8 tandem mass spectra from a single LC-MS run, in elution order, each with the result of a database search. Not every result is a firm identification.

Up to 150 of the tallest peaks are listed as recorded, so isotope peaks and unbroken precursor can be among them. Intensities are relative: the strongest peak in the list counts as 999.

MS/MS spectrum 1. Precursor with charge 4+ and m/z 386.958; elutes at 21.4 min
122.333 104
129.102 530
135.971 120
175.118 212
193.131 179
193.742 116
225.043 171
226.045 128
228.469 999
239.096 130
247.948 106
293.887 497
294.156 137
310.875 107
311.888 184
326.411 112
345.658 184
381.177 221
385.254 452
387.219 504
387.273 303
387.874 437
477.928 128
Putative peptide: HQLAHCAAAEKPLR [90%]
Molecular formula: C66H109N23O18S
Monoisotopic mass: 1543.8042 Da
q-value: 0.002
From protein: Zinc finger protein 319 (ZNF319, Q9P2F9)
Protein positions: 446-459
Taxon: Homo sapiens
Stretches of unproven order: H1-H5, A8-K11, P12-L13
Annotation: y1 = 175.118; y3++ = 193.131; b5++ = 294.156; b6++ = 345.658; b7++ = 381.177; y3 = 385.254

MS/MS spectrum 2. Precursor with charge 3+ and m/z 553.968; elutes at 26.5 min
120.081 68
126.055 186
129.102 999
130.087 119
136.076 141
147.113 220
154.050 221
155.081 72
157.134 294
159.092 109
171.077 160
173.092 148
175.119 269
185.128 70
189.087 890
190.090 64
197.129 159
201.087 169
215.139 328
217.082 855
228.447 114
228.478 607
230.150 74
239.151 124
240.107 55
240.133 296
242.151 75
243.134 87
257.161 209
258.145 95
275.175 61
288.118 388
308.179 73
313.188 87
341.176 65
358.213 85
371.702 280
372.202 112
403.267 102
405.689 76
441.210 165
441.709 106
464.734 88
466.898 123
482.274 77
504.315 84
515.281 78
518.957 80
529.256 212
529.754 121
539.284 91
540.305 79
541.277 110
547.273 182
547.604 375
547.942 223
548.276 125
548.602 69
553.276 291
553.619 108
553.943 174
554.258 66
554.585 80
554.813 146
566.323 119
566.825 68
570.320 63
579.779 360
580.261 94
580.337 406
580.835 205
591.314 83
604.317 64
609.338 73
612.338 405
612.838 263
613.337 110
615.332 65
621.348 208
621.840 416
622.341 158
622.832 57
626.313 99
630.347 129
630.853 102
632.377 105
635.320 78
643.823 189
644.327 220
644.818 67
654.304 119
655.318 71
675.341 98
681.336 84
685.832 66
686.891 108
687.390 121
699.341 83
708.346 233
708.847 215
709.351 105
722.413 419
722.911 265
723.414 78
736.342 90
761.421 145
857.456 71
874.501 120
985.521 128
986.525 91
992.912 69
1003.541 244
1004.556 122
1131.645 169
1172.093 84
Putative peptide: SEAIQKELEQTKQK [99%]
Molecular formula: C70H122N20O26
Monoisotopic mass: 1658.8839 Da
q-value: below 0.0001
From protein: SUN domain-containing protein 1 (SUN1, O94901)
Protein positions: 449-462
Taxon: Homo sapiens
Stretches of unproven order: S1-E2
Annotation: y1-H2O = 129.102; y1-NH3 = 130.087; y1 = 147.113; a2 = 189.087; a2 isotope = 190.090; b2 = 217.082; y2-H2O = 257.161; y2-NH3 = 258.145; y2 = 275.175; b3 = 288.118; y5-NH3++ = 308.179; internal AIQ = 313.188; y3 = 403.267; y4 = 504.315; b5 = 529.256; y9++ = 566.323; y9++ isotope = 566.825; y10-H2O++ = 621.348; y10-NH3++ = 621.840; y10-NH3++ isotope = 622.341; y10++ = 630.347; y10++ isotope = 630.853; y5 = 632.377; y11++ = 686.891; y11++ isotope = 687.390; y12++ = 722.413; y12++ isotope = 722.911; y12++ 2nd isotope = 723.414; y6 = 761.421; y7 = 874.501; y8-H2O = 985.521; y8-H2O isotope = 986.525; y8 = 1003.541; y9 = 1131.645

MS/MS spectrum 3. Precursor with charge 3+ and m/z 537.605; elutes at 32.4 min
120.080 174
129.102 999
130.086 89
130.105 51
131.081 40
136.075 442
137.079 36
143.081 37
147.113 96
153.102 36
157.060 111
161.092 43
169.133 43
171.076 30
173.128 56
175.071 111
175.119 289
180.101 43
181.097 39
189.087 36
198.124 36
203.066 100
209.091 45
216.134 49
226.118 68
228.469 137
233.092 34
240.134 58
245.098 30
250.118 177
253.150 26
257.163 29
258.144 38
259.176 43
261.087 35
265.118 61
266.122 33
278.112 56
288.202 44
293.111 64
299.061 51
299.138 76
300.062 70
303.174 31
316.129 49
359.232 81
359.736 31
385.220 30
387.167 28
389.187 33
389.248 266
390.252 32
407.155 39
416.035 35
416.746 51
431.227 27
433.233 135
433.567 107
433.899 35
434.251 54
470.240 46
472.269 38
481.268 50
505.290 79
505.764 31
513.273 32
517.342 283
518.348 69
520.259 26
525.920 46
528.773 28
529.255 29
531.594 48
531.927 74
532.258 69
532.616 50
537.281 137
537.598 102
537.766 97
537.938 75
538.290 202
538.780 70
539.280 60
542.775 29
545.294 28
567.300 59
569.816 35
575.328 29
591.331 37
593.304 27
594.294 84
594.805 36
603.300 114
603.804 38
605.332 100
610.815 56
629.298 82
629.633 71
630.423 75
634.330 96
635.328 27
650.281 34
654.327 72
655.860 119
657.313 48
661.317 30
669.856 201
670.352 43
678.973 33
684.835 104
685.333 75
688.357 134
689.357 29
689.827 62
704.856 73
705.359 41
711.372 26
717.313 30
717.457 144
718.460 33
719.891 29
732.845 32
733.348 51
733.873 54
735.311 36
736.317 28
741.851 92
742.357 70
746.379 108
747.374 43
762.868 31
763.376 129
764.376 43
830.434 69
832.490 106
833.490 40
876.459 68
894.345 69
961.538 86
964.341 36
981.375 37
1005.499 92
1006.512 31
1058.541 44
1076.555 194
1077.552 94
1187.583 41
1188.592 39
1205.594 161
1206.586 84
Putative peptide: KNYEDEDSLKTLR [99%]
Molecular formula: C68H111N19O26
Monoisotopic mass: 1609.7948 Da
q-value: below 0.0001
From protein: DNA topoisomerase 2-alpha (TOP2A, P11388)
Protein positions: 520-532
Taxon: Homo sapiens
Stretches of unproven order: none
Annotation: Y immonium = 136.075; Y immonium isotope = 137.079; y1 = 175.119; b2-NH3 = 226.118; y4++ = 259.176; y2 = 288.202; y6++ = 359.232; y6++ isotope = 359.736; b3-NH3 = 389.187; y3 = 389.248; y3 isotope = 390.252; internal NYE = 407.155; y7++ = 416.746; y8-H2O++ = 472.269; y8++ = 481.268; y4 = 517.342; y4 isotope = 518.348; precursor-H2O+++ = 531.594; precursor-NH3+++ = 531.927; precursor-NH3+++ isotope = 532.258; y10-H2O++ = 594.294; y10++ = 603.300; y10++ isotope = 603.804; y5 = 630.423; b5 = 650.281; y11++ = 684.835; y11++ isotope = 685.333; y6 = 717.457; y6 isotope = 718.460; y12-H2O++ = 732.845; y12-NH3++ = 733.348; y12++ = 741.851; y12++ isotope = 742.357; y7 = 832.490; y7 isotope = 833.490; b7 = 894.345; y8 = 961.538; b8-NH3 = 964.341; b8 = 981.375; y9-H2O = 1058.541; y9 = 1076.555; y9 isotope = 1077.552; y10-H2O = 1187.583; y10-H2O isotope = 1188.592; y10 = 1205.594

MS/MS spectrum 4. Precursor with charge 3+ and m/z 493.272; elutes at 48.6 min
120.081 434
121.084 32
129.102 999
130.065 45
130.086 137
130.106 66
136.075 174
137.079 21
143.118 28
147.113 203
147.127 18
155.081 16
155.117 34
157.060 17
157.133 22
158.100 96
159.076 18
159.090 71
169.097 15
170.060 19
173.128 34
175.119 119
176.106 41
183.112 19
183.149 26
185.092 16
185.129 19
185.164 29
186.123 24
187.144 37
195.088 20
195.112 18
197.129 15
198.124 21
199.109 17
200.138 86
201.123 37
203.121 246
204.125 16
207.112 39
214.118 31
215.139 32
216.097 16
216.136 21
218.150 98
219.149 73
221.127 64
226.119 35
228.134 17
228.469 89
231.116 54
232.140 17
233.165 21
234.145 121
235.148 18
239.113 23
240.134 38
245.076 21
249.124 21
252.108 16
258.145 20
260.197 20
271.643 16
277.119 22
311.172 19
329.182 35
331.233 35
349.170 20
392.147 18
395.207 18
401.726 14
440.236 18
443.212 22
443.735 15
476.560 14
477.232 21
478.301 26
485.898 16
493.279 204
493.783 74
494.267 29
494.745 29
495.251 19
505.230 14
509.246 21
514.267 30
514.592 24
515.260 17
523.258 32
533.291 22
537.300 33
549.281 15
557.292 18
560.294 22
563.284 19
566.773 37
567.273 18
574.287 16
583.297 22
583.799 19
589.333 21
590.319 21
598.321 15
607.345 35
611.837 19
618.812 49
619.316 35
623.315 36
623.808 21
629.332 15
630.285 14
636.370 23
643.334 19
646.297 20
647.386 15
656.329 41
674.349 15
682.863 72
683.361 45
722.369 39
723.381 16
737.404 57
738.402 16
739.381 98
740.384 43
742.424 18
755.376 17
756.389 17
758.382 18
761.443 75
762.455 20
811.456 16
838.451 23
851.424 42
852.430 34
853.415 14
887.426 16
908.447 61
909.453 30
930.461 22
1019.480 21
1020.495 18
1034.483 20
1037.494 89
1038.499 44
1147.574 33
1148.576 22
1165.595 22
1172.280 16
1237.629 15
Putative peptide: LKAKEWDEFLAK [99%]
Molecular formula: C70H108N16O19
Monoisotopic mass: 1476.7977 Da
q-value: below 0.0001
From protein: Chromatin assembly factor 1 subunit A (CHAF1A, Q13111)
Protein positions: 663-674
Taxon: Homo sapiens
Stretches of unproven order: none
Annotation: F immonium = 120.081; F immonium isotope = 121.084; y1-H2O = 129.102; y1-NH3 = 130.086; y1-H2O isotope = 130.106; y1 = 147.113; W immonium = 159.090; y2-H2O = 200.138; y2-NH3 = 201.123; y2 = 218.150; internal AKE-H2O = 311.172; internal AKE = 329.182; y3 = 331.233; internal DEF = 392.147; y4 = 478.301; internal DEFL = 505.230; internal AKEW = 515.260; b9++ = 574.287; y9++ = 583.297; y9++ isotope = 583.799; y5-H2O = 589.333; y5-NH3 = 590.319; y5 = 607.345; y10++ = 618.812; y10++ isotope = 619.316; y11-NH3++ = 674.349; y11++ = 682.863; y11++ isotope = 683.361; y6 = 722.369; y7 = 908.447; y7 isotope = 909.453; y8-H2O = 1019.480; y8 = 1037.494; y8 isotope = 1038.499; b9 = 1147.574; b9 isotope = 1148.576; y9 = 1165.595

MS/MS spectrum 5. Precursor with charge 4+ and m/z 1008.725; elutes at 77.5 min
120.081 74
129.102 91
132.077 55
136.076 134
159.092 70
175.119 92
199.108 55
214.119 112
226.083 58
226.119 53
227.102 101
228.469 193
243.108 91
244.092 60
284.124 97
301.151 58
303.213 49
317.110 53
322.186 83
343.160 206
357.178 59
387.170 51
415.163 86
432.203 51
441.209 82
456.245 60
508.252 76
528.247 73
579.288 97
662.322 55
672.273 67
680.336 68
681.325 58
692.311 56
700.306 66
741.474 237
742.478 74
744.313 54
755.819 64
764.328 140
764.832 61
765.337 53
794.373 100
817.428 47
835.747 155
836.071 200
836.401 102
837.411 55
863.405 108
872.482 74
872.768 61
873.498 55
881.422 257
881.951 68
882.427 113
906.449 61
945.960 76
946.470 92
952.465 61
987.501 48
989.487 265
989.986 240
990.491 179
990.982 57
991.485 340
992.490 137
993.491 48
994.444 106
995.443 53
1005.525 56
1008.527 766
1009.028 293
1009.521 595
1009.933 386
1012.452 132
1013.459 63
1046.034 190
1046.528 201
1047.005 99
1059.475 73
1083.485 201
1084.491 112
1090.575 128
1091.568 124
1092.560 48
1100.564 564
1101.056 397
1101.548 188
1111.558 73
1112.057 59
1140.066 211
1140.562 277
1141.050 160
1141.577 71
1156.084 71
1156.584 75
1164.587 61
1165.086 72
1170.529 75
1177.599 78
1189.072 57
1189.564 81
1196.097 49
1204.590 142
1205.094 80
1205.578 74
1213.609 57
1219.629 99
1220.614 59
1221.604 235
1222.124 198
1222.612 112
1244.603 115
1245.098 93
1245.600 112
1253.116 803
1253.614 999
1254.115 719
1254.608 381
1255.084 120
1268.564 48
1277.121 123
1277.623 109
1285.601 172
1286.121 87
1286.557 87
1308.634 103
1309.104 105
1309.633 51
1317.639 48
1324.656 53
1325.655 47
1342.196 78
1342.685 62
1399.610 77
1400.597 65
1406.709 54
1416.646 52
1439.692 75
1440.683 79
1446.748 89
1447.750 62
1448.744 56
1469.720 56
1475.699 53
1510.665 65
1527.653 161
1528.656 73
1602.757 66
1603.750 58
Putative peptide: ALHGEATNSMASDNQPEGMISESLDNLESMMPNKVRK [90%]
Molecular formula: C164H271N49O61S4
Monoisotopic mass: 4030.8493 Da
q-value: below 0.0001
From protein: Double-stranded RNA-specific adenosine deaminase (ADAR, P55265)
Protein positions: 679-715
Taxon: Homo sapiens
Stretches of unproven order: A1-H3, G4-E5, D13-N14, E22-D25, N26-L27, S29-M31, P32-V35, R36-K37
Annotation: y1-H2O = 129.102; internal PE-CO = 199.108; internal QP = 226.119; internal PE = 227.102; internal NQ = 243.108; internal PEG = 284.124; y2 = 303.213; internal SDN = 317.110; b3 = 322.186; internal LDN = 343.160; internal NLE = 357.178; internal PEGM = 415.163; b9-H2O++ = 432.203; b9++ = 441.209; internal LDNL = 456.245; b5 = 508.252; internal PEGMI = 528.247; b6 = 579.288; b7-H2O = 662.322; b7 = 680.336; b14++ = 700.306; y6 = 741.474; y6 isotope = 742.478; b15-NH3++ = 755.819; b15++ = 764.328; b15++ isotope = 764.832; b15++ 2nd isotope = 765.337; b8 = 794.373; y22+++ = 835.747; b9-H2O = 863.405; b9 = 881.422; b9 isotope = 882.427; y16++ = 945.960; y16++ isotope = 946.470; y17++ = 989.487; y17++ isotope = 989.986; y17++ 2nd isotope = 990.491; b10-H2O = 994.444; b10-H2O isotope = 995.443; b10 = 1012.452; b10 isotope = 1013.459; y18++ = 1046.034; y18++ isotope = 1046.528; b11 = 1083.485; b11 isotope = 1084.491; y9 = 1090.575; y19++ = 1111.558; y19++ isotope = 1112.057; y20++ = 1140.066; y20++ isotope = 1140.562; b12 = 1170.529; y21++ = 1204.590; y21++ isotope = 1205.094; y10 = 1219.629; y22-NH3++ = 1244.603; y22-NH3++ isotope = 1245.098; y22-NH3++ 2nd isotope = 1245.600; y22++ = 1253.116; y22++ isotope = 1253.614; y22++ 2nd isotope = 1254.115; y22++ 3rd isotope = 1254.608; y23-NH3++ = 1308.634; b14 = 1399.610; y12 = 1446.748; y12 isotope = 1447.750; y12 2nd isotope = 1448.744; b15 = 1527.653; b15 isotope = 1528.656

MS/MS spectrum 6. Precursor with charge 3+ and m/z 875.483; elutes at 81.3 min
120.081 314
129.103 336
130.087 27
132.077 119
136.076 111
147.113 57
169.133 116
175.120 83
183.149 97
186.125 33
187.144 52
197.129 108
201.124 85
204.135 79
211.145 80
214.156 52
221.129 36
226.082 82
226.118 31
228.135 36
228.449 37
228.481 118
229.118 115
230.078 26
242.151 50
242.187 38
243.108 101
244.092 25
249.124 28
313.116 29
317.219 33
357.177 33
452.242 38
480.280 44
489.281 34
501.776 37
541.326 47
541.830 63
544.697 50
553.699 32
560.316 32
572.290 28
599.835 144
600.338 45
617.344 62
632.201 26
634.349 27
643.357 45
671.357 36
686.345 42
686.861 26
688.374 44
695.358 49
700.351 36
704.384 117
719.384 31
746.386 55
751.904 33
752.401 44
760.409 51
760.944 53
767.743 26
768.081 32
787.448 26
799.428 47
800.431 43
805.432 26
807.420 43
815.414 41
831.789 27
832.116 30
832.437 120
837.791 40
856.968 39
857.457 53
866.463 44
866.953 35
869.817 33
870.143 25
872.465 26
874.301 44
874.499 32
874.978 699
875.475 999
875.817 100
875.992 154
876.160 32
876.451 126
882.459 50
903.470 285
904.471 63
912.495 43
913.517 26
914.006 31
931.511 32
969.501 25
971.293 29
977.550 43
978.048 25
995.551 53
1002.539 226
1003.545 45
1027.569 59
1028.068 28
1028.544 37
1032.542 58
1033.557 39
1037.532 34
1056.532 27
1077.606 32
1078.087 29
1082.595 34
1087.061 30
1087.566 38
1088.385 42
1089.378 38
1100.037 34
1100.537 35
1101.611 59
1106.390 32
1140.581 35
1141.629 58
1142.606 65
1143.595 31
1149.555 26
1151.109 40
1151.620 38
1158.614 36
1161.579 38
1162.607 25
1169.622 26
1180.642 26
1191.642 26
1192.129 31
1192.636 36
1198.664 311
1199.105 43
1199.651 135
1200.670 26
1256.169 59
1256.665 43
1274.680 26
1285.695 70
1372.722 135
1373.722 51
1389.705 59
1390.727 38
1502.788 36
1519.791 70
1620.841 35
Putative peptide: LQVKVTQLDPKEEEVSLQGINTR [65%]; something else [35%]
Annotation: y1 = 175.120; a2 = 214.156; b2 = 242.151; y5 = 560.316; y6-NH3 = 671.357; y6 = 688.374; y13++ = 751.904; y13++ isotope = 752.401; y22+++ = 837.791; precursor-NH3+++ = 869.817; b16++ = 912.495; y20++ = 1142.606; y21++ = 1192.129; y21++ isotope = 1192.636; y22++ = 1256.169; y22++ isotope = 1256.665; y13 = 1502.788; b14-NH3 = 1620.841

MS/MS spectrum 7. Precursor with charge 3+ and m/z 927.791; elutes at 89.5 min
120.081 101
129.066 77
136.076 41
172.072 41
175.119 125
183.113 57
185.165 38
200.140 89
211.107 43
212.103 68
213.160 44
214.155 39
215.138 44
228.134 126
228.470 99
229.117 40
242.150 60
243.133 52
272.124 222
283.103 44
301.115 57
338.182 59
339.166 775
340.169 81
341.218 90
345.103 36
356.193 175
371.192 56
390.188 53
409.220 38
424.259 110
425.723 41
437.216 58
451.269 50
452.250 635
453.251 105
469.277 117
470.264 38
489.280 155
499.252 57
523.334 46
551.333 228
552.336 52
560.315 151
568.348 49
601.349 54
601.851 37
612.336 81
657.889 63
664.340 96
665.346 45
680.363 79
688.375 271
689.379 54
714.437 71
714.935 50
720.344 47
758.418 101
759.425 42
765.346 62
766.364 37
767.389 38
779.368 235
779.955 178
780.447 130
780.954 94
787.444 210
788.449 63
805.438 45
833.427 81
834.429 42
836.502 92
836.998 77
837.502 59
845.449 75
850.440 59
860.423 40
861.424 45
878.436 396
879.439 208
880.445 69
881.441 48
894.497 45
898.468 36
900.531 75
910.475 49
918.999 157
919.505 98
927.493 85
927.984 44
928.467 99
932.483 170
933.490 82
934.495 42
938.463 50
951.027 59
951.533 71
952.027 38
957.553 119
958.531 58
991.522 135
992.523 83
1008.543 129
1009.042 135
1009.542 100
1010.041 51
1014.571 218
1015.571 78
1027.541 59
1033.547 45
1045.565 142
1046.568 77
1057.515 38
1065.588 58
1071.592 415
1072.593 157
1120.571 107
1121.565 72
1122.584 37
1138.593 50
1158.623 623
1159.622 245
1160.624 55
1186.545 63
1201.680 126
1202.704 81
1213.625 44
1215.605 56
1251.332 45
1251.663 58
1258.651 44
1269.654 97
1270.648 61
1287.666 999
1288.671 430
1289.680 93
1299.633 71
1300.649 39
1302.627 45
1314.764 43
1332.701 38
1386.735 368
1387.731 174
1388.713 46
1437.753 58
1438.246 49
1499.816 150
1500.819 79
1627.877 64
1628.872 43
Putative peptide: LLNETRDMLESPDFSTVLNTCLNR [85%]; something else [15%]
Molecular formula: C117H193N33O41S2
Monoisotopic mass: 2780.3473 Da
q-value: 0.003
From protein: Peroxisomal biogenesis factor 3 (PEX3, P56589)
Protein positions: 263-286
Taxon: Homo sapiens
Stretches of unproven order: L1-N3, T5-E10, P12-F14, N19-N23
Annotation: F immonium = 120.081; y1 = 175.119; b3 = 341.218; b4-H2O = 452.250; b4-H2O isotope = 453.251; b4 = 470.264; y6 = 720.344; y7 = 833.427; y7 isotope = 834.429; y8 = 932.483; y8 isotope = 933.490; y8 2nd isotope = 934.495; y9 = 1033.547; y10 = 1120.571; y10 isotope = 1121.565; b10 = 1215.605; b11 = 1302.627

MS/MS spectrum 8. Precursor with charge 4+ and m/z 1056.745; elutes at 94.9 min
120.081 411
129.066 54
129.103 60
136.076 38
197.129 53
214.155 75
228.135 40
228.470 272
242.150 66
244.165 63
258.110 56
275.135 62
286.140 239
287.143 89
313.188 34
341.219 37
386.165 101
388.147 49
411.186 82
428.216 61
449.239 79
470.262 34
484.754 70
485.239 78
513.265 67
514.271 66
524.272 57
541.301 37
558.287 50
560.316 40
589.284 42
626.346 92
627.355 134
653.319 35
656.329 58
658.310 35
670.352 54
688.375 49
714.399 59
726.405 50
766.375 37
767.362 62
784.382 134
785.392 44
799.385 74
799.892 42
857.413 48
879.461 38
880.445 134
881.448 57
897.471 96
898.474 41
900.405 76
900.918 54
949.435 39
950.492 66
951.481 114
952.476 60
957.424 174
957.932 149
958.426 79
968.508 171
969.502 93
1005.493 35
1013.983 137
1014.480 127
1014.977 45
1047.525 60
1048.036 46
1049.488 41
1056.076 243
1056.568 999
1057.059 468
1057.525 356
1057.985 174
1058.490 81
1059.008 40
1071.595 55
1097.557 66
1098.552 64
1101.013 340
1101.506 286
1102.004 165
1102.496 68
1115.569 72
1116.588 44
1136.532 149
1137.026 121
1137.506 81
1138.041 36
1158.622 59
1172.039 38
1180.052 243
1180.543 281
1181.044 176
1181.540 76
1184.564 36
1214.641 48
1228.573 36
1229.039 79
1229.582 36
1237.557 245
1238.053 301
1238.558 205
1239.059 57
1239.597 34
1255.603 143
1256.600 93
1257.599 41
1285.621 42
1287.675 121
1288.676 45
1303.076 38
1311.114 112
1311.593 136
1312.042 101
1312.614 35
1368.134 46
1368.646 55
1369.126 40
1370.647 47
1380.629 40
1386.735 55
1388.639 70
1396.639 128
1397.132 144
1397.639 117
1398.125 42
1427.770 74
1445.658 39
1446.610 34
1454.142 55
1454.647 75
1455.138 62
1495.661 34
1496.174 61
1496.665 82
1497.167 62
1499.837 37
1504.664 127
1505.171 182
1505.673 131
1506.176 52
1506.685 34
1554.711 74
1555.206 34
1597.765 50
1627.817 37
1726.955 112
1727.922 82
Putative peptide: QLADLENLAFVTDGNFDSASSLNSDNLDAGNRQACPLCPK [90%]
Molecular formula: C177H279N51O65S2
Monoisotopic mass: 4222.9536 Da
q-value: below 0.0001
From protein: tRNA (guanine(27)-N(2))-dimethyltransferase (TRMT1L, Q7Z2T5)
Protein positions: 87-126
Taxon: Homo sapiens
Stretches of unproven order: Q1-L2, T12-C38, P39-K40
Annotation: F immonium = 120.081; y1-H2O = 129.103; a2 = 214.155; b2 = 242.150; y2 = 244.165; b3 = 313.188; internal TDGN = 388.147; b4-NH3 = 411.186; b4 = 428.216; internal LENL = 470.262; b5-NH3 = 524.272; b5 = 541.301; b6-NH3 = 653.319; b6 = 670.352; b7-H2O = 766.375; b7-NH3 = 767.362; b7 = 784.382; b7 isotope = 785.392; b8-H2O = 879.461; b8-NH3 = 880.445; b8-NH3 isotope = 881.448; b8 = 897.471; b8 isotope = 898.474; y18-H2O++ = 949.435; b9-H2O = 950.492; b9-NH3 = 951.481; b9 = 968.508; b10-H2O = 1097.557; b10-H2O isotope = 1098.552; b10 = 1115.569; y23-H2O++ = 1172.039; b11 = 1214.641; y35+++ = 1228.573; y24-H2O++ = 1229.582; y25-H2O++ = 1303.076; y27-H2O++ = 1388.639

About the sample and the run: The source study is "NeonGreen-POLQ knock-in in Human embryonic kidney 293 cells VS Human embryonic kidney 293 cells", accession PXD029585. The sample was sourced from Homo sapiens. Sample conditions: strain: HEK-293T; material: nuclear extract; extract: mNeonGreen-Trap immunoprecipitation. The digesting enzyme was trypsin. Setup: Orbitrap Exploris 480, HCD.